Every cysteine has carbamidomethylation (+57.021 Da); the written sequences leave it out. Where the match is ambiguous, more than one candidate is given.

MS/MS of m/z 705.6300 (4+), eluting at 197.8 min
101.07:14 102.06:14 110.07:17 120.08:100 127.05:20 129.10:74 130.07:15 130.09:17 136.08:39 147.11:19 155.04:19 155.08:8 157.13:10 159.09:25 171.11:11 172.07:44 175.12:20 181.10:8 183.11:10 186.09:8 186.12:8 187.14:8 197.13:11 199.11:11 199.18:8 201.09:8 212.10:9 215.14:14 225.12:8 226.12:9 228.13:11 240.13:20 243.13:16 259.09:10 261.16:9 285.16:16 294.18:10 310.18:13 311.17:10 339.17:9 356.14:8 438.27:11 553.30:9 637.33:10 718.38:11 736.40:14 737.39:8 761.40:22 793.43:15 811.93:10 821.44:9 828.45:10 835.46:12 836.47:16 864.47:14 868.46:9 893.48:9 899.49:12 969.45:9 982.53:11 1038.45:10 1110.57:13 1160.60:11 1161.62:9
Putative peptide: GNLANVIRYFPTQ(+0.98)ALNFAFKDKYK (toss-up); or GNLANVIRYFPTQALNFAFKDKYK with an M+1 precursor (long shot); or GNLAN(+0.98)VIRYFPTQALNFAFKDKYK (long shot); or GNLANVIRYFPTQALN(+0.98)FAFKDKYK (long shot)
Measured neutral mass: 2818.491 Da
Matched peaks for the leading candidate:
120.08: imm F
129.10: y1-H2O
172.07: b2
136.08: imm Y
147.11: y1
155.04: b2-NH3
130.09: y1-NH3
285.16: b3
310.18: y2
899.49: y7
1160.60: y9
438.27: y3
828.45: y6
821.44: b15-H2O²⁺
339.17: b4-NH3
553.30: y4
737.39: y12²⁺

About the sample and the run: organism=Homo sapiens. Conditions of this sample: material: primary fibroblasts; treatment: interleukin 1-beta; extract: cytoplasmic fraction; method: Q Exactive, data-dependent, label-free. Peptides were produced with trypsin as the protease. Fragmentation by HCD.